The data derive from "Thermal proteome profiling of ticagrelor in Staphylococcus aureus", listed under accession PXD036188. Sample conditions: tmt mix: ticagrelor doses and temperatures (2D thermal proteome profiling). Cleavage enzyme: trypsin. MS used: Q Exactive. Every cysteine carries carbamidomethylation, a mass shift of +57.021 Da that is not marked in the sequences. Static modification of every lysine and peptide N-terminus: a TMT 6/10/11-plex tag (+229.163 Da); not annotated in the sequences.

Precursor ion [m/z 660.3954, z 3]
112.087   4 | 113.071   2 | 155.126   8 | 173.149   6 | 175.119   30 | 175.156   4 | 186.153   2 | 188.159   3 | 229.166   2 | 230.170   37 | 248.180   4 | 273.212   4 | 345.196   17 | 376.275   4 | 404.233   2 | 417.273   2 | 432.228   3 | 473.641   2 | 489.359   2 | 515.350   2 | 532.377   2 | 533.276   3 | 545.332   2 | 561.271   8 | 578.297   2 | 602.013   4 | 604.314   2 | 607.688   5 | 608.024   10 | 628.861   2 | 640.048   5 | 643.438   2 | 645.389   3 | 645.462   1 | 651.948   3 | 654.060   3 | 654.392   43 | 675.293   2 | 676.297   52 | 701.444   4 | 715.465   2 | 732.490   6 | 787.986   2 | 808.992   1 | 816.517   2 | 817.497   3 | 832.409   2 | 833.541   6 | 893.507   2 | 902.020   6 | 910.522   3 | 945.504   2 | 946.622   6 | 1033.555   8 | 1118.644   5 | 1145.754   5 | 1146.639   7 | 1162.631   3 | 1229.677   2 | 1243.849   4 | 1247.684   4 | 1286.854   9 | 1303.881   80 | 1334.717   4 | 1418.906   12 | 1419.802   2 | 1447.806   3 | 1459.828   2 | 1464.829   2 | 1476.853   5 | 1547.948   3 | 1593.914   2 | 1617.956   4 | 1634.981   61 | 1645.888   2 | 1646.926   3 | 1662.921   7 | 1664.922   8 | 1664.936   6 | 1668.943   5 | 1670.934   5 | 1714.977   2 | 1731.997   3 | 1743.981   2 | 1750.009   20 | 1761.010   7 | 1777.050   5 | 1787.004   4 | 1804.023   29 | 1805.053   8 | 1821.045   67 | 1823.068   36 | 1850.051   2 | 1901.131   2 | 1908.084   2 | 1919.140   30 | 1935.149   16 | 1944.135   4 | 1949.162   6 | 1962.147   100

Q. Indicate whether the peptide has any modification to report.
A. Modifications to report: none.

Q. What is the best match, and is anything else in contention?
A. DSEDKLTSIKR
Confidence in the match: 0.99

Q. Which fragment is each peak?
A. {"112.087": "imm(R-NH3)", "175.119": "y1+", "230.170": "tag ion", "345.196": "b1+", "404.233": "a2+", "417.273": "y5++", "432.228": "b2+", "473.641": "y8+++", "515.350": "y2-NH3+", "532.377": "y2+", "533.276": "a3+", "561.271": "b3+", "643.438": "y7-H2O++", "645.462": "y3+", "654.392": "precursor-H2O+++", "676.297": "b4+", "701.444": "y8-NH3++", "715.465": "y4-NH3+", "732.490": "y4+", "808.992": "y10-H2O++", "816.517": "y5-NH3+", "833.541": "y5+", "946.622": "y6+", "1033.555": "b5+", "1118.644": "a6+", "1146.639": "b6+", "1229.677": "b7-H2O+", "1247.684": "b7+", "1286.854": "y7-NH3+", "1303.881": "y7+", "1334.717": "b8+", "1418.906": "y8+", "1419.802": "a9+", "1447.806": "b9+", "1547.948": "y9+", "1617.956": "y10-NH3+", "1634.981": "y10+", "1805.053": "b10+"}